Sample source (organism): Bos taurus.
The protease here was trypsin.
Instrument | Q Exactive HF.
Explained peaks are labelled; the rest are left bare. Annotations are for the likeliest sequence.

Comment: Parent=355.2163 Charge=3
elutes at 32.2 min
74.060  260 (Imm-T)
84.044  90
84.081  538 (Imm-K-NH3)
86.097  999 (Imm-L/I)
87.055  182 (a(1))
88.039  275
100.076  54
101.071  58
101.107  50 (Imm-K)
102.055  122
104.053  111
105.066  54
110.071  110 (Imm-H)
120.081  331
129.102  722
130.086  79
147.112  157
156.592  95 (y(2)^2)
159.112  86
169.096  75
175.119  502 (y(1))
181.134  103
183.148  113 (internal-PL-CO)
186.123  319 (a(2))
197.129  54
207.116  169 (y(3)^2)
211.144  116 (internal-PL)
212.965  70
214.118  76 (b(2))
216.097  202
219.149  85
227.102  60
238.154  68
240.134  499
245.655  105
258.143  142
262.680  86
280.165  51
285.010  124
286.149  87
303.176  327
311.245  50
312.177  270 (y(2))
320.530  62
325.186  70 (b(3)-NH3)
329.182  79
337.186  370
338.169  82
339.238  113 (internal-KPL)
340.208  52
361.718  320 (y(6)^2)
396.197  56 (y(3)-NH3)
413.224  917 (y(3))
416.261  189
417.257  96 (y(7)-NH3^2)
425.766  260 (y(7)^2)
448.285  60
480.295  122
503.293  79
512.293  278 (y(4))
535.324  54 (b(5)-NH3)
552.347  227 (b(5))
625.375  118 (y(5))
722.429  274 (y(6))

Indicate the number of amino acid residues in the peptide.
9 residues long.

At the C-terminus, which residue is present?
Arginine [R].

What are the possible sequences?
NVKPLVTHR
Estimated confidence: 0.99